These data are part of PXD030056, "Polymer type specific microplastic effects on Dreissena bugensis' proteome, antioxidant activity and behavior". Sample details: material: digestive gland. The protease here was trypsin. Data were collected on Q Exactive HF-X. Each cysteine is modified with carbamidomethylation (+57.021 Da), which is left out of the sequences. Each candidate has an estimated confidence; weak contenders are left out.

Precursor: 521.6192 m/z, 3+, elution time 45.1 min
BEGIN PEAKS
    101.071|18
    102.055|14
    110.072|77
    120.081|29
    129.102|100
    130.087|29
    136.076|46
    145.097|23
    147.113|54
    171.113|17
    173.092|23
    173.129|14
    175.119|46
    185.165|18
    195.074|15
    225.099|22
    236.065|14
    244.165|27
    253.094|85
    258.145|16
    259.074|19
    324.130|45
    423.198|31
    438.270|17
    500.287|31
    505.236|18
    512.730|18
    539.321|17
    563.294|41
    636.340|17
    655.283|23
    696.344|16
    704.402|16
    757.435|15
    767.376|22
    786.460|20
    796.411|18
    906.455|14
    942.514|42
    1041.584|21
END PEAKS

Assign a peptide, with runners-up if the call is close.
DHAVVVGQYRPPPK
Chance of being right: 0.99

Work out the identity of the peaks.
{"y1": 147.113, "y2": 244.165, "y3(2+)": 171.113, "y4": 438.270, "y6": 757.435, "y8": 942.514, "y9": 1041.584, "b2": 253.094, "b3": 324.130, "b4": 423.198, "b10(2+)": 563.294, "y1-H2O": 129.102, "y1-NH3": 130.087, "a2": 225.099, "immonium Q": 101.071, "immonium H": 110.072, "immonium Y": 136.076}

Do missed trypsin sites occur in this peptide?
No.

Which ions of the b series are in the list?
b2, b3, b4 and b10.

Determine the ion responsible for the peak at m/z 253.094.
m/z 253.094 corresponds to b2, i.e. the first 2 residues (DH), charge 1+.

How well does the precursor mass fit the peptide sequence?
By calculation the m/z is 521.6194, which means an error of -0.5 ppm.